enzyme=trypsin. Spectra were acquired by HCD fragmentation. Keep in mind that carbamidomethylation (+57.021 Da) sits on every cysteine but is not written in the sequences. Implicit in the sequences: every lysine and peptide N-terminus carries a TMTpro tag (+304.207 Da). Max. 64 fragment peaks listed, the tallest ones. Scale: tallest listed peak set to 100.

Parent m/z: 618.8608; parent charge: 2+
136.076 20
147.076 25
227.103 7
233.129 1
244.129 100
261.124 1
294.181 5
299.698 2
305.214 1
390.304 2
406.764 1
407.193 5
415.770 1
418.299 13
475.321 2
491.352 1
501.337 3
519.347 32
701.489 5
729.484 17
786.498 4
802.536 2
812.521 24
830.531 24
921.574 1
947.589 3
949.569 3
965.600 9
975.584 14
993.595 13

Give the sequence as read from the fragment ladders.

From precursor m/z 618.8608 and charge 2+, the neutral mass comes to 1235.707 Da.

The y series goes from the C-terminus, and its starting value is water plus a proton (19.018):
y1 147.076: +128.058 = Q
y2 244.129: +97.053 = P
y3 407.193: +163.064 = Y
How far from the last y ion to MH+? 829.52 = a gap of unknown composition

b series, read from the N-terminus, starting from a proton (1.007):
b1 418.299: +417.292 = L/I with the terminal +304.21
b2 519.347: +101.048 = T
b4 729.484: +210.137 = a gap that may be L/I + P (this step gives no order)
b5 830.531: +101.047 = T
b6 993.595: +163.064 = Y
Last b ion to whole peptide (MH+, less water): 225.11 = a gap that may be P + Q (this step gives no order)

Reading, N- to C-terminus: LT[210.137]TYPQ (unresolved stretches are given as masses). L stands for leucine or isoleucine, which have the same mass.

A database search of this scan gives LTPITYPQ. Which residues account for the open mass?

210.137: PI, 210.137 by calculation
The whole peptide comes to 1235.709 Da, against 1235.707 measured.

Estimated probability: 99%
Fragment annotation: 136.076 (immonium Y); 147.076 (y1); 227.103 (y2-NH3); 233.129 (int(YP-CO)); 244.129 (y2); 261.124 (int(YP)); 305.214 (cleaved tag); 390.304 (a1); 407.193 (y3); 418.299 (b1); 491.352 (a2); 501.337 (b2-H2O); 519.347 (b2); 701.489 (a4); 729.484 (b4); 802.536 (a5); 812.521 (b5-H2O); 830.531 (b5); 965.600 (a6); 975.584 (b6-H2O); 993.595 (b6)